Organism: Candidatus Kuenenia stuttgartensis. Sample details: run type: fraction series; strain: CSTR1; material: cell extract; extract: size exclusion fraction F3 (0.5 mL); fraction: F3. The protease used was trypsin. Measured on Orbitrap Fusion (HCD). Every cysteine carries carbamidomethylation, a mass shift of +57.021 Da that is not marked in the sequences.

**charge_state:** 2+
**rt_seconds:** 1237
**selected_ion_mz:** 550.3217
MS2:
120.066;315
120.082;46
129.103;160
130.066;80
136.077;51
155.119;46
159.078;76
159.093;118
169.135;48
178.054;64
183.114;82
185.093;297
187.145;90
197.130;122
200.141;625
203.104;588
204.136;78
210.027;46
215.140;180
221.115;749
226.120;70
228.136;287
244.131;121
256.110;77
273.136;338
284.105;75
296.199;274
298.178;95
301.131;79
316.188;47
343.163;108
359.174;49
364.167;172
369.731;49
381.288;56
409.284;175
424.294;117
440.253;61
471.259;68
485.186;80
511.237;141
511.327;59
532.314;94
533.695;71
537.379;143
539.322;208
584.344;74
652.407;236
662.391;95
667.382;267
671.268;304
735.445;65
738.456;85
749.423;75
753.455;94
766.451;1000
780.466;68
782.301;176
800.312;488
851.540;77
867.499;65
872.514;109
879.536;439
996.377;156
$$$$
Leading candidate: NLDKPVVITT (firm)
Chemical formula: C49H86N12O16; Calculated monoisotopic mass: 1098.6285 Da; Precursor mass error: +0.3 ppm; Intensity explained: 56%; Cleavages seen: 7 of 9; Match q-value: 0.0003; Peptide ends: one end was not made by the enzyme; Order not fixed by the main ion series: N1-L2, P5-V6
Assigned peaks: y1 (120.066) | internal PV-CO (169.135) | internal IT-CO (187.145) | internal PV (197.130) | a2 (200.141) | y2-H2O (203.104) | internal IT (215.140) | y2 (221.115) | b2 (228.136) | internal DK (244.131) | internal PVV (296.199) | y3-H2O (316.188) | b3 (343.163) | internal PVVI (409.284) | internal KPVV (424.294) | internal DKPV (440.253) | b4 (471.259) | b6 (667.382) | a7 (738.456) | b7-NH3 (749.423) | b7 (766.451) | a8 (851.540) | y8 (872.514) | b8 (879.536)